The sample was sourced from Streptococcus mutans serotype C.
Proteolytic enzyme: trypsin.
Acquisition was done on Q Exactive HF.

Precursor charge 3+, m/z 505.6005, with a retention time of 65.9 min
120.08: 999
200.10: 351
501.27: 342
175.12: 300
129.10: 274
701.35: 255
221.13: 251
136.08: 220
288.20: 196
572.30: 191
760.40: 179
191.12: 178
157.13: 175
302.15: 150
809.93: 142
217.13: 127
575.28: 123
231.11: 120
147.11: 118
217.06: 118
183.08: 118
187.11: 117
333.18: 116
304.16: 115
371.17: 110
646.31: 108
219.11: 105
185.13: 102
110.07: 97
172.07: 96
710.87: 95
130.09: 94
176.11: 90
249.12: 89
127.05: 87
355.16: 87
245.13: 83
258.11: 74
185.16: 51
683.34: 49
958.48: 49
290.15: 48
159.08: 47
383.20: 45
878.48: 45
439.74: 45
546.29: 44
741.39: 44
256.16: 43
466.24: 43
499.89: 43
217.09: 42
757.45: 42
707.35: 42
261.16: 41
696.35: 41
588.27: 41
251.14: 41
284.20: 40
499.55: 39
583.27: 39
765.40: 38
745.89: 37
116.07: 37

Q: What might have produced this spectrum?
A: AQIPFGSIEAPAGEK
ID confidence: high, 99%

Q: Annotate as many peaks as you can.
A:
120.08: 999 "Imm-F"
200.10: 351 "b2"
501.27: 342 "y5"
175.12: 300 "none"
129.10: 274 "y1-H2O"
701.35: 255 "y7"
221.13: 251 "none"
136.08: 220 "none"
288.20: 196 "none"
572.30: 191 "y6"
760.40: 179 "none"
191.12: 178 "none"
157.13: 175 "none"
302.15: 150 "internal PFG"
809.93: 142 "none"
217.13: 127 "none"
575.28: 123 "none"
231.11: 120 "none"
147.11: 118 "y1"
217.06: 118 "none"
183.08: 118 "b2-NH3"
187.11: 117 "none"
333.18: 116 "y3"
304.16: 115 "none"
371.17: 110 "none"
646.31: 108 "none"
219.11: 105 "none"
185.13: 102 "none"
110.07: 97 "none"
172.07: 96 "none"
710.87: 95 "none"
130.09: 94 "y1-NH3"
176.11: 90 "none"
249.12: 89 "none"
127.05: 87 "none"
355.16: 87 "internal PAGE"
245.13: 83 "none"
258.11: 74 "internal AGE"
185.16: 51 "none"
683.34: 49 "none"
958.48: 49 "y10"
290.15: 48 "none"
159.08: 47 "none"
383.20: 45 "none"
878.48: 45 "none"
439.74: 45 "none"
546.29: 44 "none"
741.39: 44 "none"
256.16: 43 "none"
466.24: 43 "none"
499.89: 43 "none"
217.09: 42 "none"
757.45: 42 "none"
707.35: 42 "none"
261.16: 41 "none"
696.35: 41 "none"
588.27: 41 "none"
251.14: 41 "y5²⁺"
284.20: 40 "none"
499.55: 39 "none"
583.27: 39 "none"
765.40: 38 "none"
745.89: 37 "none"
116.07: 37 "none"

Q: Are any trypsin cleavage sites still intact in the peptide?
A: None.